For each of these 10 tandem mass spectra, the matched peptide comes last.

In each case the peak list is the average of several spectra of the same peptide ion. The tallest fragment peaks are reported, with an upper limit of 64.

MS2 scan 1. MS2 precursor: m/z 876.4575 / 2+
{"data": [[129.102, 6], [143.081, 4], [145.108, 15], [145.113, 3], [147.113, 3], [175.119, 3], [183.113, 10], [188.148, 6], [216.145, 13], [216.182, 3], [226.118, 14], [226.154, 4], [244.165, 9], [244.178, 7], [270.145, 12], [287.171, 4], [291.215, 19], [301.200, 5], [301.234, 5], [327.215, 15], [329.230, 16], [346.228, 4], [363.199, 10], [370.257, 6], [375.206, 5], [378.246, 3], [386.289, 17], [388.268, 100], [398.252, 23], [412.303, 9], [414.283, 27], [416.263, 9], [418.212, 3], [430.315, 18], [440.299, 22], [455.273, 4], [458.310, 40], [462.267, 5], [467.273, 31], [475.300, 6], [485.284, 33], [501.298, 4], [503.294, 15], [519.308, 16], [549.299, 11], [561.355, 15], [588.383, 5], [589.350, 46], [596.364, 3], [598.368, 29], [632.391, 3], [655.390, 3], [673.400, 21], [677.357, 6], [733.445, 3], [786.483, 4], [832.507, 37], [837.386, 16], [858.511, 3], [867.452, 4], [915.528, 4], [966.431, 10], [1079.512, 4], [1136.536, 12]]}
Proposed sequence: (+144.10)-AISSIGLEC(+57.02)QSVTSR [0.99]
PTMs: an iTRAQ 4-plex tag on the N-terminus and carbamidomethylation on C9
Peak annotations:
145.108 intact tag
175.119 y1+
188.148 a1+
216.145 b1+
301.234 a2+
329.230 b2+
363.199 y3+
388.268 a3+
398.252 b3-H2O+
416.263 b3+
462.267 y4+
475.300 a4+
485.284 b4-H2O+
503.294 b4+
549.299 y5+
598.368 b5-H2O+
655.390 b6-H2O+
673.400 b6+
677.357 y6+
786.483 b7+
837.386 y7+
867.452 parent-H2O++
915.528 b8+
966.431 y8+
1079.512 y9+
1136.536 y10+

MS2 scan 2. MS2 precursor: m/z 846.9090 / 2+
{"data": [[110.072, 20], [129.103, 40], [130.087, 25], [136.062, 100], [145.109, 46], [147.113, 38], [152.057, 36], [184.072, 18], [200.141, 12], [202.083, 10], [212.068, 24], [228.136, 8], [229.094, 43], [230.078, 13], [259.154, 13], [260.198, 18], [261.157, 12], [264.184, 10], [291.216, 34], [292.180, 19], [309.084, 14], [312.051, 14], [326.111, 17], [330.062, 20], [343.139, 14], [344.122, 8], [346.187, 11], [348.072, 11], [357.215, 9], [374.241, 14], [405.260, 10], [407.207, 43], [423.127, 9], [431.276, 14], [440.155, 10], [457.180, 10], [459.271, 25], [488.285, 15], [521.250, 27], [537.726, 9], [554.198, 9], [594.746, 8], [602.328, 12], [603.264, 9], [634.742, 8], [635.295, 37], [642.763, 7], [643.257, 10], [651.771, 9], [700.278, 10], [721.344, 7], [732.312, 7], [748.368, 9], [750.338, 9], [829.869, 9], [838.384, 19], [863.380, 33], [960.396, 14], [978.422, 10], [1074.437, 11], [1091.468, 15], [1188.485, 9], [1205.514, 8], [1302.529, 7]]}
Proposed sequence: (+144.10)-DFNNNDDIFYK(+144.10) [0.90]
PTMs: an iTRAQ 4-plex tag on the N-terminus and an iTRAQ 4-plex tag on K11
Peak annotations:
145.109 intact tag
291.216 y1+
407.207 b2+
521.250 b3+
635.295 b4+
732.312 b5-NH3+
838.384 parent-NH3++
1074.437 b8-H2O+

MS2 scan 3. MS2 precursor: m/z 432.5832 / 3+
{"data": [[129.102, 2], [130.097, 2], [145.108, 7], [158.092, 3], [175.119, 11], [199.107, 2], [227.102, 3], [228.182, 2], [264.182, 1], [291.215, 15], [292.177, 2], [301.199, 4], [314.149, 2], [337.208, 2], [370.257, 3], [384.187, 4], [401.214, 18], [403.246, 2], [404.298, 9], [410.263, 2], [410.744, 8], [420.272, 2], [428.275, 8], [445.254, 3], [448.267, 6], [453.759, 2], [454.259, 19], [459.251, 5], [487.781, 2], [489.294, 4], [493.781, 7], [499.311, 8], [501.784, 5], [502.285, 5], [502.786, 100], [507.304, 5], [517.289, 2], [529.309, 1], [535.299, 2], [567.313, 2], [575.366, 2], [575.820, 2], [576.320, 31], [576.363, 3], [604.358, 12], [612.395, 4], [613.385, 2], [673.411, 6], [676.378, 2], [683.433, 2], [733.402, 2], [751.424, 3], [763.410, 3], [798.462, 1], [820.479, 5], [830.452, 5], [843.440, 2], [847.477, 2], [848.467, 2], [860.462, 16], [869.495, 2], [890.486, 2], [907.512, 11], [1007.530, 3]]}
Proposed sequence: (+144.10)-FPSFK(+144.10)PER [0.99]
PTMs: an iTRAQ 4-plex tag on the N-terminus and an iTRAQ 4-plex tag on K5
Peak annotations:
145.108 intact tag
158.092 y1-NH3+
175.119 y1+
199.107 internal PE-CO
227.102 internal PE
264.182 a1+
292.177 b1+
337.208 y4++
370.257 internal K(+144.10)P
384.187 y3-NH3+
401.214 y3+
410.744 y5++
420.272 internal FK(+144.10)
445.254 y6-H2O++
448.267 b5++
454.259 y6++
489.294 internal SFK(+144.10)-H2O
493.781 y7-H2O++
502.786 y7++
507.304 internal SFK(+144.10)
604.358 internal PSFK(+144.10)
673.411 y4+
820.479 y5+
830.452 internal PSFK(+144.10)PE
890.486 y6-NH3+
907.512 y6+

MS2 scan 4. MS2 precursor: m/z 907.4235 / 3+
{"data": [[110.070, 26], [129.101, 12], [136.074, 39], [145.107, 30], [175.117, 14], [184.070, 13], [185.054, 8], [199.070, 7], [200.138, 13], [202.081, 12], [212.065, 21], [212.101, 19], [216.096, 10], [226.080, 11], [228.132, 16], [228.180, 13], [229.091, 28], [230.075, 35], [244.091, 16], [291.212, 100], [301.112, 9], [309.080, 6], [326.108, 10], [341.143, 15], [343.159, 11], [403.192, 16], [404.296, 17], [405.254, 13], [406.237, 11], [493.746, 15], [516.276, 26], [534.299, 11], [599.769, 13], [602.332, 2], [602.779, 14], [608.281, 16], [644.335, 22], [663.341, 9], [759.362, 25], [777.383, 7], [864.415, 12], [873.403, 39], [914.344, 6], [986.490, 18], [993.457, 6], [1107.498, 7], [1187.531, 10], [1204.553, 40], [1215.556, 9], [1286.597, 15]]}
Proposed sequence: (+144.10)-EEIQDNINDAMVPNESNEQDK(+144.10) [0.99]
PTMs: an iTRAQ 4-plex tag on the N-terminus and an iTRAQ 4-plex tag on K21
Peak annotations:
145.107 intact tag
184.070 internal SN-H2O
200.138 internal NI-CO
202.081 internal SN
212.101 internal PN
216.096 internal QD-CO
228.132 internal NI
230.075 internal DN
244.091 internal QD
291.212 y1+
301.112 internal NDA
341.143 internal PNE
343.159 internal DNI
403.192 b2+
406.237 y2+
516.276 b3+
534.299 y3+
602.779 y9++
644.335 b4+
663.341 y4+
759.362 b5+
777.383 y5+
864.415 y6+
873.403 b6+
986.490 b7+
993.457 y7+
1107.498 y8+
1187.531 y9-NH3+
1204.553 y9+
1215.556 b9+
1286.597 b10+

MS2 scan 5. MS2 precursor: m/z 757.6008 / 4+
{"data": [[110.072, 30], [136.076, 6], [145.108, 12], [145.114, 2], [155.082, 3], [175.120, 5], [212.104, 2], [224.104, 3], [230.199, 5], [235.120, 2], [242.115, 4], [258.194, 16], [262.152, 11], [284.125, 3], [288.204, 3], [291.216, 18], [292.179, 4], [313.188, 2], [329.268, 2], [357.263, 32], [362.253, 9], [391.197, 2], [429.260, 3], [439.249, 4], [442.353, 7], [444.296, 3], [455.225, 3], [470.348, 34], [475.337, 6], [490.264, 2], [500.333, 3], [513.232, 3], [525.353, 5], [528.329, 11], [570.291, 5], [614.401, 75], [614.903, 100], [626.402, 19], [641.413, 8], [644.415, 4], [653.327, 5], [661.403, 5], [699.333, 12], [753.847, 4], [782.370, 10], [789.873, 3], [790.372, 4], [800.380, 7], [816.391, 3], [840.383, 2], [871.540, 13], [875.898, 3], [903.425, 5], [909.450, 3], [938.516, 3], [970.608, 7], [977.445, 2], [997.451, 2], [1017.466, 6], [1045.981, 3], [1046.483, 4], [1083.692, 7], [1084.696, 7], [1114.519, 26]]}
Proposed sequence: (+144.10)-FFMETHPGSVGDGVGNHPNSYYVESR [0.99]
PTMs: an iTRAQ 4-plex tag on the N-terminus
Peak annotations:
110.072 Imm-H
136.076 Imm-Y
145.108 intact tag
175.120 y1+
224.104 internal PGS-H2O
242.115 internal PGS
262.152 y2+
292.179 b1+
391.197 y3+
439.249 b2+
490.264 y4+
513.232 internal SYYV
570.291 b3+
653.327 y5+
699.333 b4+
753.847 b13++
782.370 b5-H2O+
789.873 y14++
790.372 y14++ isotope
800.380 b5+
816.391 y6+
875.898 y16++
903.425 y7+
997.451 y19++
1017.466 y8+
1045.981 y20++
1046.483 y20++ isotope
1114.519 y9+

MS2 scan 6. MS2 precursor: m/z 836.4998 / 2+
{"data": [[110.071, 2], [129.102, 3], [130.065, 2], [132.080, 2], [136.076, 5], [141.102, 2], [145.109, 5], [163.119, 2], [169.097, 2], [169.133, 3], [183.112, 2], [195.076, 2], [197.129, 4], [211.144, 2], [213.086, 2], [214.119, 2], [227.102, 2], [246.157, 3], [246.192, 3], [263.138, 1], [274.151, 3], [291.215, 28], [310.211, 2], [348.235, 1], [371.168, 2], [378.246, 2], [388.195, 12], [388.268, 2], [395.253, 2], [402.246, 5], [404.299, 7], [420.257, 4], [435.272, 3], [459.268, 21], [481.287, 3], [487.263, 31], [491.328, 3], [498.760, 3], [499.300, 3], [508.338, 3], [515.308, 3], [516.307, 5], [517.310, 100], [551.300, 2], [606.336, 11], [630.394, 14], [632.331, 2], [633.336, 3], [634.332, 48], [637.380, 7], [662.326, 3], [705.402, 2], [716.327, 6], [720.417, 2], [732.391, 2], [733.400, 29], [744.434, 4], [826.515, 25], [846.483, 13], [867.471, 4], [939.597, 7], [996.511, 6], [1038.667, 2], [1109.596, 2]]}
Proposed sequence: (+144.10)-ENVFVLPVIPEK(+144.10) [0.99]
PTMs: an iTRAQ 4-plex tag on the N-terminus and an iTRAQ 4-plex tag on K12
Peak annotations:
145.109 intact tag
169.133 internal PV-CO
197.129 internal PV
211.144 internal LP
214.119 internal NV
227.102 internal PE
246.157 a1+
274.151 b1+
291.215 y1+
310.211 internal VLP
371.168 b2-NH3+
388.195 b2+
402.246 y2-H2O+
420.257 y2+
459.268 a3+
487.263 b3+
499.300 y3-H2O+
517.310 y3+
606.336 a4+
630.394 y4+
634.332 b4+
705.402 a5+
733.400 b5+
826.515 y6+
846.483 b6+
939.597 y7+
1038.667 y8+

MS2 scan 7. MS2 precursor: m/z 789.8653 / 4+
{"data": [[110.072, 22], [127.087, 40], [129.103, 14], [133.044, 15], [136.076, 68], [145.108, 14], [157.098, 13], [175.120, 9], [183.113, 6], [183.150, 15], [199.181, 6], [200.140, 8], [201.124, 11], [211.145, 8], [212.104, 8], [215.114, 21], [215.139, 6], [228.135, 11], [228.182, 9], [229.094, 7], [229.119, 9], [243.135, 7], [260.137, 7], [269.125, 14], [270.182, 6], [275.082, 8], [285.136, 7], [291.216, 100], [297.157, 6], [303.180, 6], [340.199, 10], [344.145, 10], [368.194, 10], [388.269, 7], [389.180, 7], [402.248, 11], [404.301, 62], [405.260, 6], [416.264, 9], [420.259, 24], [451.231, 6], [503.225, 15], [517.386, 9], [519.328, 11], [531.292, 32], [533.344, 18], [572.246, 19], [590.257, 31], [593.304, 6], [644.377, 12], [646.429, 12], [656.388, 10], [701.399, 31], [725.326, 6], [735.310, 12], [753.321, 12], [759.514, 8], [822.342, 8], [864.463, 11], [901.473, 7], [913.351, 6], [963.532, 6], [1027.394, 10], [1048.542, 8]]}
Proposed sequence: (+144.10)-DENSYC(+57.02)NIDDIINNFHFNMHDIK(+144.10) [0.99]
PTMs: an iTRAQ 4-plex tag on the N-terminus, carbamidomethylation on C6 and an iTRAQ 4-plex tag on K23
Peak annotations:
110.072 Imm-H
133.044 Imm-C(cam)
136.076 Imm-Y
145.108 intact tag
200.140 internal NI-CO
201.124 internal ID-CO
228.135 internal NI
229.094 internal NN
229.119 internal ID
260.137 b1+
275.082 internal C(+57.02)N
285.136 internal FH
291.216 y1+
344.145 internal IDD
389.180 b2+
404.301 y2+
503.225 b3+
519.328 y3+
572.246 b4-H2O+
590.257 b4+
593.304 y8++
656.388 y4+
725.326 a5+
735.310 b5-H2O+
753.321 b5+
901.473 y6+
913.351 b6+
1027.394 b7+
1048.542 y7+

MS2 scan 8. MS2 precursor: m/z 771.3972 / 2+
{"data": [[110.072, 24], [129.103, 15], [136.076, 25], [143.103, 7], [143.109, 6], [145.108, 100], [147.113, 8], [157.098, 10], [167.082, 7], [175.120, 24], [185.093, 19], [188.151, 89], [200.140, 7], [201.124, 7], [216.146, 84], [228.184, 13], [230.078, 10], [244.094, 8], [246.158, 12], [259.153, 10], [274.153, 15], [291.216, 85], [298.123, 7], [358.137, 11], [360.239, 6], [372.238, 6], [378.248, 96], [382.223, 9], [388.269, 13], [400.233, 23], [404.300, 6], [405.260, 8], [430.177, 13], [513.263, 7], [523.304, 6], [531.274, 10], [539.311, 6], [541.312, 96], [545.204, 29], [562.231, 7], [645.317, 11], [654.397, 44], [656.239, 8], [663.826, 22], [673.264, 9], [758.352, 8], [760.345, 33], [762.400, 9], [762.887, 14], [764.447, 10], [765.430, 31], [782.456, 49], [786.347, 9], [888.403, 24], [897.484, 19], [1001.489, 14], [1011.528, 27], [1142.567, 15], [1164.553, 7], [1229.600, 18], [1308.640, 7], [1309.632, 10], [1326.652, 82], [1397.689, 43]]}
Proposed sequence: (+144.10)-APSMNDQLYSK(+144.10) [0.99]
PTMs: an iTRAQ 4-plex tag on the N-terminus and an iTRAQ 4-plex tag on K11
Peak annotations:
136.076 Imm-Y
145.108 intact tag
157.098 internal PS-CO
167.082 internal PS-H2O
185.093 internal PS
188.151 a1+
216.146 b1+
230.078 internal ND
244.094 internal DQ
291.216 y1+
358.137 internal NDQ
360.239 y2-H2O+
372.238 a3+
378.248 y2+
382.223 b3-H2O+
400.233 b3+
430.177 internal PSMN
513.263 b4-H2O+
523.304 y3-H2O+
531.274 b4+
541.312 y3+
545.204 internal PSMND
645.317 b5+
654.397 y4+
663.826 y10++
673.264 internal PSMNDQ
760.345 b6+
762.400 parent-H2O++
762.887 parent-NH3++
764.447 y5-H2O+
765.430 y5-NH3+
782.456 y5+
888.403 b7+
897.484 y6+
1001.489 b8+
1011.528 y7+
1142.567 y8+
1164.553 b9+
1229.600 y9+
1308.640 y10-H2O+
1309.632 y10-NH3+
1326.652 y10+

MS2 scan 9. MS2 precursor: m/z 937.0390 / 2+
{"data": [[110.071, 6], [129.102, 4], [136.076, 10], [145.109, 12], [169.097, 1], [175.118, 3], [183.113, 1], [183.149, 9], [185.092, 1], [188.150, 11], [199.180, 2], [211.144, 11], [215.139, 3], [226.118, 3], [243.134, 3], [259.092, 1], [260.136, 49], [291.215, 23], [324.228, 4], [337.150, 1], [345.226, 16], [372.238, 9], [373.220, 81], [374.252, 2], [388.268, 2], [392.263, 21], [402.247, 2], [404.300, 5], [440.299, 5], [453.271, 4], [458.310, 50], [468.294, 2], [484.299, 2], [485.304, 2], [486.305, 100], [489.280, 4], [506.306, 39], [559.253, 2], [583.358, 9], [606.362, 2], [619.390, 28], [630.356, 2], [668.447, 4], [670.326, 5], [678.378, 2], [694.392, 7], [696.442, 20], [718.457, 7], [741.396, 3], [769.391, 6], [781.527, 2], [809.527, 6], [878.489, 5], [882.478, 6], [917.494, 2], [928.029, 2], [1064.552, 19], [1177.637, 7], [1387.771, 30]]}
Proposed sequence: (+144.10)-DLLPLIEGC(+57.02)VINTK(+144.10) [0.99]
PTMs: an iTRAQ 4-plex tag on the N-terminus, carbamidomethylation on C9 and an iTRAQ 4-plex tag on K14
Peak annotations:
145.109 intact tag
183.149 internal LP-CO
211.144 internal LP
215.139 internal IE-CO
243.134 internal IE
260.136 b1+
291.215 y1+
324.228 internal LLP
345.226 a2+
373.220 b2+
374.252 y2-H2O+
392.263 y2+
453.271 internal PLIE
458.310 a3+
468.294 b3-H2O+
486.305 b3+
489.280 y3-NH3+
506.306 y3+
583.358 b4+
619.390 y4+
668.447 a5+
670.326 internal PLIEGC(+57.02)
694.392 y11++
696.442 b5+
718.457 y5+
781.527 a6+
809.527 b6+
878.489 y6+
917.494 y7-H2O+
928.029 parent-H2O++
1064.552 y8+
1177.637 y9+
1387.771 y11+

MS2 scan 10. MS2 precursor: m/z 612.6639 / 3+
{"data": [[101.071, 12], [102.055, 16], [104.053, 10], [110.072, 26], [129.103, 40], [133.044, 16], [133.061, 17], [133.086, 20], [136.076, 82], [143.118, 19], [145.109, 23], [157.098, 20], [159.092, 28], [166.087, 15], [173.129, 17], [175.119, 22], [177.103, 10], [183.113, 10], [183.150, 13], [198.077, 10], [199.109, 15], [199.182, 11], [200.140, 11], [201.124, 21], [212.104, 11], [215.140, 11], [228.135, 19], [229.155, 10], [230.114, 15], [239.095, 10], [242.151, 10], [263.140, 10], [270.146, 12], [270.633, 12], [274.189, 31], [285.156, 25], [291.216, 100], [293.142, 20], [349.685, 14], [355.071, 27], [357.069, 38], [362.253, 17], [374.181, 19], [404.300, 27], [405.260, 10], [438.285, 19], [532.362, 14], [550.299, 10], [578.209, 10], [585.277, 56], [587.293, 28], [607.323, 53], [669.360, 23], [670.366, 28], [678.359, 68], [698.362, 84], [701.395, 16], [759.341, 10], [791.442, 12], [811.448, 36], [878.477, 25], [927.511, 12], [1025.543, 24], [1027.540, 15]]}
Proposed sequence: (+144.10)-DNPNLLFSIAGFEVR [0.99]
PTMs: an iTRAQ 4-plex tag on the N-terminus
Peak annotations:
102.055 Imm-E
145.109 intact tag
175.119 y1+
242.151 internal IAG
274.189 y2+
374.181 b2+
550.299 y4+
585.277 b4+
607.323 y5+
670.366 a5+
678.359 y6+
698.362 b5+
791.442 y7+
811.448 b6+
878.477 y8+
1025.543 y9+
1027.540 b8-H2O+

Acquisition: The sample was sourced from Plasmodium falciparum. These are HCD spectra.